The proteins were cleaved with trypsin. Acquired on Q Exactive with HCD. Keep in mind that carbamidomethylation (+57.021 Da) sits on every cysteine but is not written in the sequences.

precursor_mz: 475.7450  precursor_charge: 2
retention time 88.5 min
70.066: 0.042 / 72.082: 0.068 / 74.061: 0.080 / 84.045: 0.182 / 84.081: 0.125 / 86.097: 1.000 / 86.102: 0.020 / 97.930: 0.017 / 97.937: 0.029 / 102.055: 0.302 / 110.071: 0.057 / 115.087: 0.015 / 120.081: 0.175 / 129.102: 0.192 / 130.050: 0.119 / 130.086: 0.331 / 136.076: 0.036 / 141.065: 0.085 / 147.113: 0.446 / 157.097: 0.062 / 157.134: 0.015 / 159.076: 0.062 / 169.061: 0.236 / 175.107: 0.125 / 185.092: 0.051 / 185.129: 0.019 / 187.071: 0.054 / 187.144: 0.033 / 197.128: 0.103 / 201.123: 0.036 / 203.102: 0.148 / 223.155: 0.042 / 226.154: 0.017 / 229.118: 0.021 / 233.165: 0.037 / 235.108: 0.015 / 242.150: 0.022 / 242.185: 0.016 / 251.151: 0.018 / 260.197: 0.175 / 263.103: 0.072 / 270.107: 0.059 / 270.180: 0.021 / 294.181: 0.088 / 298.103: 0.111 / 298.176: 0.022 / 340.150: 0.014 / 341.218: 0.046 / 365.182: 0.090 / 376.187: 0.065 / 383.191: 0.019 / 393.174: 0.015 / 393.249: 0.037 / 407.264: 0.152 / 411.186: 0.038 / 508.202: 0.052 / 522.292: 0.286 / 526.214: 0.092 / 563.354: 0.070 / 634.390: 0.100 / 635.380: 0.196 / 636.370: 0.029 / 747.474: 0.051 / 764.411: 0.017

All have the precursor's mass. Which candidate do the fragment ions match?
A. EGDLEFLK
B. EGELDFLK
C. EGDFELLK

B - EGELDFLK.

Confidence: 0.99
Assigned peaks:
mz,ion
147.11,y1 +K
260.20,y2 +L
407.26,y3 +F
522.29,y4 +D
635.38,y5 +L
764.41,y6 +E
187.07,b2 +EG
129.10,y1-18
130.09,y1-17
242.19,y2-18
169.06,b2-18
298.10,b3-18
411.19,b4-18
526.21,b5-18
102.06,a1
159.08,a2
201.12,internal LD-28
229.12,internal LD
235.11,internal DF-28
263.10,internal DF
376.19,internal LDF
84.05,imm(E-18)
84.08,imm(K-17)
86.10,imm(L/I)
120.08,imm(F)